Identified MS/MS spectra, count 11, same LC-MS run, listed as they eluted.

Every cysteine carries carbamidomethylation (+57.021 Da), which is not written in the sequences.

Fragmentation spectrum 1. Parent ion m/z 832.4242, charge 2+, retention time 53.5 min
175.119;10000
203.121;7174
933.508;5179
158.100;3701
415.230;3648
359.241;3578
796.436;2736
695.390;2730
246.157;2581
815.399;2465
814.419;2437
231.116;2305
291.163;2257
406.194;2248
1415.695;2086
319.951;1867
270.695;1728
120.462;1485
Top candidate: MVTGDNIHTAQHIAR (almost certain, 99%)
Peak assignments: y1 (175.12), a2 (203.12), b2 (231.12), y2 (246.16), y3 (359.24), y6 (695.39), y7 (796.44), y8 (933.51), y13-H2O (1415.70)

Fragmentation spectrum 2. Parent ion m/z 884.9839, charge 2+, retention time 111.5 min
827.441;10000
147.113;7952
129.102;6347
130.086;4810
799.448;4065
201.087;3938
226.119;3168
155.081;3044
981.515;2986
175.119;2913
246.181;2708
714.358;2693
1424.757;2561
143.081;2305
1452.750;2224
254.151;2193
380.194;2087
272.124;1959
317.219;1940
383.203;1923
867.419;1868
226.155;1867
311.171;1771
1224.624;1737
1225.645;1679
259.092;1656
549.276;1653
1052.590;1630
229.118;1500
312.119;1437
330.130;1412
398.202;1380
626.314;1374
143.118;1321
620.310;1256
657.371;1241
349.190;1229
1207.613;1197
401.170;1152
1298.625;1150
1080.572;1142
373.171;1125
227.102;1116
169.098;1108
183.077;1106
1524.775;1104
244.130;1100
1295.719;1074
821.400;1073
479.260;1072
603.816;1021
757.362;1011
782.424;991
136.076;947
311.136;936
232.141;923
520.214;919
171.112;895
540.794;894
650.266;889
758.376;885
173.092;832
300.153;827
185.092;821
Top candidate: RPEYPALPGVGSVEAVK (almost certain, 99%)
Peak assignments: y1-H2O (129.10), y1-NH3 (130.09), immonium Y (136.08), y1 (147.11), VGS-H2O internal (226.12), VGS internal (244.13), y2 (246.18), PGV internal (254.15), VEA internal (300.15), PGVG internal (311.17), y3 (317.22), GSVE internal (373.17), b3 (383.20), PGVGS internal (398.20), b10^2+ (540.79), b12-H2O^2+ (603.82), b6 (714.36), a7 (799.45), b7 (827.44), b9 (981.52), b12-NH3 (1207.61), a14 (1424.76), b14 (1452.75)

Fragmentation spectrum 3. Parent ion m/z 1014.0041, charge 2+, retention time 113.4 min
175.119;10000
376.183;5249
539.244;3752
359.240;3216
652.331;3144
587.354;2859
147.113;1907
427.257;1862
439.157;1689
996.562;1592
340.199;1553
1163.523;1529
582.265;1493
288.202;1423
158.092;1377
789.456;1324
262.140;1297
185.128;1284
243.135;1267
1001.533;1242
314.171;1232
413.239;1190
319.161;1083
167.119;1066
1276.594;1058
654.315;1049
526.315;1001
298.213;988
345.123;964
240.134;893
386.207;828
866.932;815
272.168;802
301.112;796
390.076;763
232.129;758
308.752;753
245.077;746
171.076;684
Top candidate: KGATICTMGNELVLYGGDK (highly likely, 90%)
Peak assignments: y1 (147.11), b3-NH3 (240.13), y2 (262.14), GNE internal (301.11), y3 (319.16), b4-H2O (340.20), y4 (376.18), y5 (539.24), b11^2+ (582.27), y6 (652.33), b11 (1163.52), b12 (1276.59)

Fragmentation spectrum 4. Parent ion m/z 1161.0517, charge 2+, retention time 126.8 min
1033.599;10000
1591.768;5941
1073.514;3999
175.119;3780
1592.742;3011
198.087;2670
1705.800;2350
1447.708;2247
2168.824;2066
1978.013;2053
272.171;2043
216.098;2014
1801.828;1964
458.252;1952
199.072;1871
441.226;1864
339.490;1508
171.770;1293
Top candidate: NTQSADIGSGFGLGGAGSGAASPWR (highly likely, 90%)
Peak assignments: y1 (175.12), b2-H2O (198.09), b2-NH3 (199.07), b2 (216.10), y3-NH3 (441.23), y3 (458.25), y12 (1073.51), y16 (1447.71), y18 (1591.77), b20 (1705.80)

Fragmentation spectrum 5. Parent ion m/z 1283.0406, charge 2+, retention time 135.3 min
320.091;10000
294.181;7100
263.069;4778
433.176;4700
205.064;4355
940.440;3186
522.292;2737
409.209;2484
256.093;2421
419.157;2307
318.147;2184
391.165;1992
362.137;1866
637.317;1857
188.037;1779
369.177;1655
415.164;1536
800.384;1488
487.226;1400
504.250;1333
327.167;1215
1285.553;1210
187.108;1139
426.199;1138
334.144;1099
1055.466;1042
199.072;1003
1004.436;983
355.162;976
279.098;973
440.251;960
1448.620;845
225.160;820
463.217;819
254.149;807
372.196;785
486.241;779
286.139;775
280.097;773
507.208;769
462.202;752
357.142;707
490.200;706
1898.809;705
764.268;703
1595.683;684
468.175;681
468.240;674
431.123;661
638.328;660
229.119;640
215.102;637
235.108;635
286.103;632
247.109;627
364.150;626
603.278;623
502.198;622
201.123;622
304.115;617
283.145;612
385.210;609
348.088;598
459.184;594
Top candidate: IGM(ox)DVASSEFYTEDGM(ox)YDLDFK (highly likely, 90%)
Peak assignments: b3-CH4SO (254.15), SSE-H2O internal (286.10), DVA internal (286.14), y2 (294.18), SSE internal (304.12), b3 (318.15), GM(ox)D internal (320.09), M(ox)DV internal (362.14), SEF internal (364.15), b4-CH4SO (369.18), y3 (409.21), b4-H2O (415.16), GM(ox)DV internal (419.16), b4 (433.18), YDLD internal (507.21), y4 (522.29), b6 (603.28), y5 (637.32), y6 (800.38), y8-CH4SO (940.44), y8 (1004.44), y9-CH4SO (1055.47), y11-CH4SO (1285.55), y12-CH4SO (1448.62), y13-CH4SO (1595.68)

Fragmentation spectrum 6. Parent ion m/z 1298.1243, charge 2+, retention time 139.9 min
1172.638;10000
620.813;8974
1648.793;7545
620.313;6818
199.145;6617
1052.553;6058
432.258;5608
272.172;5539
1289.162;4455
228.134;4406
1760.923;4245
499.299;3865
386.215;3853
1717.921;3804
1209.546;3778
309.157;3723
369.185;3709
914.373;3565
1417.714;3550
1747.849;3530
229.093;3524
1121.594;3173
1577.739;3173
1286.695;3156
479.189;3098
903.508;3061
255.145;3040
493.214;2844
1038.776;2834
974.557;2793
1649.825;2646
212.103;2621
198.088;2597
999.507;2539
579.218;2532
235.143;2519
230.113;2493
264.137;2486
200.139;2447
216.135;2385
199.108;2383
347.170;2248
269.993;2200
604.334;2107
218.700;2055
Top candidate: NINNTQYVACMNPTAGSFIINPR (almost certain, 99%)
Peak assignments: a2 (200.14), TAG-H2O internal (212.10), b2 (228.13), TAG internal (230.11), y2-NH3 (255.15), y2 (272.17), y3-NH3 (369.19), y3 (386.22), y4 (499.30), y8 (903.51), y9 (974.56), y11 (1172.64), y12 (1286.70), y13 (1417.71), y14 (1577.74), y15 (1648.79), y16 (1747.85)

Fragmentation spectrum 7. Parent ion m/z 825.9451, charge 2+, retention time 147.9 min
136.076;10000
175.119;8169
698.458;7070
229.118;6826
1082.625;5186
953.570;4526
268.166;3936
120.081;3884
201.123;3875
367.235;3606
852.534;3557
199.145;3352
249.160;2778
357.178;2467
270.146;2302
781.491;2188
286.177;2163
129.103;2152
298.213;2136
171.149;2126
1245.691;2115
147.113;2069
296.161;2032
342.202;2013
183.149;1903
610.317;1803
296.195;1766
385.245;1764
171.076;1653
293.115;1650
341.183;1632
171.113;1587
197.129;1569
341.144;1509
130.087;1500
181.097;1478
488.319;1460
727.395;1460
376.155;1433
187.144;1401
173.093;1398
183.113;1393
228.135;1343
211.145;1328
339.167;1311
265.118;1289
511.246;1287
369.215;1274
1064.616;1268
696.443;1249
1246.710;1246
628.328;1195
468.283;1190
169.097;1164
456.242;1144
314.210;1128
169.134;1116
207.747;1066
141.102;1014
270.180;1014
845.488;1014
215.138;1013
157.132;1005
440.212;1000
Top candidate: LDLYETAM(ox)PISLIR (highly likely, 90%)
Peak assignments: immonium Y (136.08), y1 (175.12), a2 (201.12), b2 (229.12), a3 (314.21), b3 (342.20), y4 (488.32), y6 (698.46), y7-CH4SO (781.49), y7 (845.49), y8-CH4SO (852.53), y10-CH4SO (1082.63), y11-CH4SO (1245.69)

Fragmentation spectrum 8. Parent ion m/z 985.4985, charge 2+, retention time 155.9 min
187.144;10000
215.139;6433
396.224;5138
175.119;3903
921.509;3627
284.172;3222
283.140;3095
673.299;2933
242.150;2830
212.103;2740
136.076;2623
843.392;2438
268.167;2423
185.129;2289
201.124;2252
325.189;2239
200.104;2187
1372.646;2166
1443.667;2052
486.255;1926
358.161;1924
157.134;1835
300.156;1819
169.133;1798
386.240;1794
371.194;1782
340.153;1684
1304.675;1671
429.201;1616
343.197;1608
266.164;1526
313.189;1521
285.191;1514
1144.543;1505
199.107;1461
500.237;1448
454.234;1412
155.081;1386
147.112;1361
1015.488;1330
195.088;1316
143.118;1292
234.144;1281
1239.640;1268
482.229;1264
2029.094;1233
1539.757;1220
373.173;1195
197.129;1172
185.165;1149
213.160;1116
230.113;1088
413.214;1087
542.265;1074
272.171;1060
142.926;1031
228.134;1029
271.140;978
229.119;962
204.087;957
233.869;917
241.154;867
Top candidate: TLAGALADLETAGLMEEHK (almost certain, 99%)
Peak assignments: y1 (147.11), LA-CO internal (157.13), LA internal (185.13), a2 (187.14), b2-H2O (197.13), AGA internal (200.10), DL-CO internal (201.12), TAG-H2O internal (212.10), b2 (215.14), DL internal (229.12), TAG internal (230.11), LAG internal (242.15), b3-H2O (268.17), y2 (284.17), LAD internal (300.16), LAGA internal (313.19), b4-H2O (325.19), b4 (343.20), DLE internal (358.16), ALAD internal (371.19), b5-H2O (396.22), y3 (413.21), ADLE internal (429.20), y4 (542.27), y5 (673.30), y7 (843.39), y9 (1015.49), y10 (1144.54), y12 (1372.65), y13 (1443.67), b16-H2O (1539.76)

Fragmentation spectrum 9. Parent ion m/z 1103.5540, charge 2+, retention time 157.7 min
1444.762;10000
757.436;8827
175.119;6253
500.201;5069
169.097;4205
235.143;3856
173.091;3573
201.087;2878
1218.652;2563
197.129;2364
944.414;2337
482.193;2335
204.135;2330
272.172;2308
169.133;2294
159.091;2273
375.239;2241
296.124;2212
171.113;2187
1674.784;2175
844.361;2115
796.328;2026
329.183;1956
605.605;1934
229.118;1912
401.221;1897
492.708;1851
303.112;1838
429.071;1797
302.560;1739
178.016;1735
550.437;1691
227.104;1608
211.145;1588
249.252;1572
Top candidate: YVPATDDPESFQVPVWSLR (highly likely, 90%)
Peak assignments: immonium W (159.09), y1 (175.12), a2 (235.14), y3 (375.24), PATDD internal (500.20), y6 (757.44), y10 (1218.65), y12 (1444.76), y14 (1674.78)

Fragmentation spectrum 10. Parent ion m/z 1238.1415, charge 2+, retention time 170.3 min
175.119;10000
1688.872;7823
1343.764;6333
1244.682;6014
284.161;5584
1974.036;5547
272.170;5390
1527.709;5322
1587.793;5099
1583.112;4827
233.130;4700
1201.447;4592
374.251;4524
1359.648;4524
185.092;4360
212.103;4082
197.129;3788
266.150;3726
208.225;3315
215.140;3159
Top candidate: LSTAEGDITEDVALIESLEDAKR (highly likely, 90%)
Peak assignments: y1 (175.12), IT-H2O internal (197.13), IT internal (215.14), b3-H2O (284.16), y3 (374.25), y11 (1244.68), y12 (1343.76), y15 (1688.87)

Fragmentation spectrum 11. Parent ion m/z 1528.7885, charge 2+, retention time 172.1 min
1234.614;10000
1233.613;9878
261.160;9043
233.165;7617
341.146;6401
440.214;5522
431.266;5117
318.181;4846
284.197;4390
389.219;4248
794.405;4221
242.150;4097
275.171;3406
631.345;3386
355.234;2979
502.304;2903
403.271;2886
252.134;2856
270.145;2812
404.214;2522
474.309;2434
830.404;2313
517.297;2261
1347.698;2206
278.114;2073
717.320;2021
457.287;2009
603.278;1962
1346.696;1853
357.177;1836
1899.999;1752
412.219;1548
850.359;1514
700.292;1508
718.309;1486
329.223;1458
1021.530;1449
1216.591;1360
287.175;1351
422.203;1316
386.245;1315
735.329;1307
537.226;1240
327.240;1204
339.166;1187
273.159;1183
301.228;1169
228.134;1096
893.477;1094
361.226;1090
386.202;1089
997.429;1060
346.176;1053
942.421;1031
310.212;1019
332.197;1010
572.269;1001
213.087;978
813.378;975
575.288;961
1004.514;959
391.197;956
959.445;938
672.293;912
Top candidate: IFIGIAPTASTNYDFVIPDQVYNLEGAK (highly likely, 90%)
Peak assignments: a2 (233.17), GIA internal (242.15), APT-H2O internal (252.13), b2 (261.16), APT internal (270.15), y3 (275.17), IGI internal (284.20), VIP internal (310.21), FIG internal (318.18), NLE-H2O internal (339.17), PDQ internal (341.15), IGIA internal (355.23), NLE internal (357.18), y4-H2O (386.20), QVY internal (391.20), a4 (403.27), y4 (404.21), b4 (431.27), PDQV internal (440.21), y5 (517.30), PTASTN internal (572.27), PDQVY internal (603.28), y6 (631.35), PDQVYN internal (717.32), y7 (794.41), y8 (893.48), y9-NH3 (1004.51), y9 (1021.53), y11-NH3 (1216.59), y11 (1233.61), y11 iso1 (1234.61), y12 (1346.70), y12 iso1 (1347.70)

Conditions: Source species: Chlamydomonas reinhardtii. Conditions of this sample: strain: M32; genotype: wild type; material: isolated cilia. The proteins had been digested by trypsin. How were the spectra acquired? On Q Exactive HF, using HCD.